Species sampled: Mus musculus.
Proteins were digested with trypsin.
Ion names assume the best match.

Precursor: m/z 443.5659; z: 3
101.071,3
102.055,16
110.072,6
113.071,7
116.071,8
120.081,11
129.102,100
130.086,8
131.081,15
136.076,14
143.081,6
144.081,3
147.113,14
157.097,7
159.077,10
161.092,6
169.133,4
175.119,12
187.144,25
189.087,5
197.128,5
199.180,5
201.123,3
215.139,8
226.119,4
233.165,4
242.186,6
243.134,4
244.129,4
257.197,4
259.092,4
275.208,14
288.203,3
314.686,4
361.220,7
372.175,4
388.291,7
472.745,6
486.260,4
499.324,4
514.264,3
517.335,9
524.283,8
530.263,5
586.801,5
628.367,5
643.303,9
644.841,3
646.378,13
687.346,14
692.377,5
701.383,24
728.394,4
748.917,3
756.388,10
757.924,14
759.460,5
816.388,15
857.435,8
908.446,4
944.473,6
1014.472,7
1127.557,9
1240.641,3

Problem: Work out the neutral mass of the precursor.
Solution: 1327.676 Da, where the mass equals 3 times (m/z − 1.00728).

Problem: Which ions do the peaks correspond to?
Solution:
| m/z | ion |
|---|---|
| 175.119 | y1 +R |
| 361.220 | y3 +SV |
| 524.283 | y4 +Y |
| 687.346 | y5 +Y |
| 816.388 | y6 +E |
| 472.745 | y7++ +K |
| 530.263 | y8++ +D |
| 586.801 | y9++ +L |
| 157.097 | b2 +GV |
| 129.102 | a2 |
| 242.186 | a3 |
| 102.055 | immonium E |
| 136.076 | immonium Y |

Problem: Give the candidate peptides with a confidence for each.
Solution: GVLDKEYYSVR
Estimated confidence: 99%
Probable co-eluting peptide: ASTLLRDEELEEIKK/4 at m/z 444.25, with y1 147.113, b2 159.077, y2 275.208, y3 388.291, y4 517.335, y5 646.378, y6 759.460